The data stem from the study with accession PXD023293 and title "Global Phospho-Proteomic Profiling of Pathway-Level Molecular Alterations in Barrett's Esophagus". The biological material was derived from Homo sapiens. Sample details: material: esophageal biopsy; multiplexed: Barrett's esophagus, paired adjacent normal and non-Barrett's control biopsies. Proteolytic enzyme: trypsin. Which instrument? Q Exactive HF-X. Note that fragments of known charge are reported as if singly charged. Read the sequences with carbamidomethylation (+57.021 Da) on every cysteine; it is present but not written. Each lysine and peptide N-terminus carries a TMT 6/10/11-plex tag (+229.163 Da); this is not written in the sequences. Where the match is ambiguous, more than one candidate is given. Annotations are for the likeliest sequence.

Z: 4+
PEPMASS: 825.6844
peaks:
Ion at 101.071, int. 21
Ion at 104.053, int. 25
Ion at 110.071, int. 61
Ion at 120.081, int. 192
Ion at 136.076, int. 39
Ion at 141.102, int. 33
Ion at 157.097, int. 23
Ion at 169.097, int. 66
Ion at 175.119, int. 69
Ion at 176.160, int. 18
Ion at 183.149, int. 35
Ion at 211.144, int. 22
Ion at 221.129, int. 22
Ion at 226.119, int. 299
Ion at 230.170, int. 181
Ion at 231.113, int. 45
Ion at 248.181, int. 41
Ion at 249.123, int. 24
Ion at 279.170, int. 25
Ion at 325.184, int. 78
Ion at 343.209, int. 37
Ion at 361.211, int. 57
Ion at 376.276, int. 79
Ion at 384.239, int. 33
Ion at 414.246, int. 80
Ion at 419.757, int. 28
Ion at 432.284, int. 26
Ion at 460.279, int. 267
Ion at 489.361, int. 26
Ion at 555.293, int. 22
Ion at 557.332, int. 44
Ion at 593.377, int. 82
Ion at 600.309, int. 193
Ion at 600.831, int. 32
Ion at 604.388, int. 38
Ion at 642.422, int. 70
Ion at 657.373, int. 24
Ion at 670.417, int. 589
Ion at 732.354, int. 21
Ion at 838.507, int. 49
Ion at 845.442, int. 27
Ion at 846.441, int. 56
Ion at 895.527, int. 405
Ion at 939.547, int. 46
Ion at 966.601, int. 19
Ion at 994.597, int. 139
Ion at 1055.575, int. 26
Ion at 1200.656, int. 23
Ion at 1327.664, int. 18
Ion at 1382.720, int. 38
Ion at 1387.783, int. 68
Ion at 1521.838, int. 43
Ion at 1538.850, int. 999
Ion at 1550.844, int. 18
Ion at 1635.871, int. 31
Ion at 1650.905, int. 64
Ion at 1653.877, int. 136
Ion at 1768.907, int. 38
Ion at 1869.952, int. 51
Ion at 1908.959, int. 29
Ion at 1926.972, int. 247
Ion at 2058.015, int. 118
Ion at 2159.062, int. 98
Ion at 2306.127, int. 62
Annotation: 175.119 y1, 343.209 y3, 414.246 y4, 600.309 y6, 1200.656 y9, 600.831 y9^2+, 657.373 y10^2+, 1538.850 y12, 1653.877 y13, 1768.907 y14, 1869.952 y15, 1926.972 y16, 2058.015 y17, 2159.062 y18, 2306.127 y19, 361.211 b1, 460.279 b2, 557.332 b3, 670.417 b4, 838.507 b6, 895.527 b7, 994.597 b8, 1635.871 y13-H2O, 1908.959 y16-H2O, 432.284 a2, 642.422 a4, 966.601 a8, 141.102 internal-PA-CO, 157.097 internal-GV, 169.097 internal-PA, 183.149 internal-PI-CO, 211.144 internal-PI, 221.129 internal-FT-CO, 226.119 internal-PQ, 231.113 internal-FT-H2O, 249.123 internal-FT, 939.547 internal-PQIKQD, 101.071 immonium Q, 104.053 immonium M, 120.081 immonium F, 230.170 whole tag
Match: MVPIPAGVFTMGTDDPQIKQDGEAPAR, 99%
PTMs: only the fixed ones | Molecular formula: C139[13C]8H237N35[15N]2O44S2 | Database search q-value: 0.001 | From protein: Formylglycine-generating enzyme (SUMF1, Q8NBK3) | Residues: 91-117 | Organism: Homo sapiens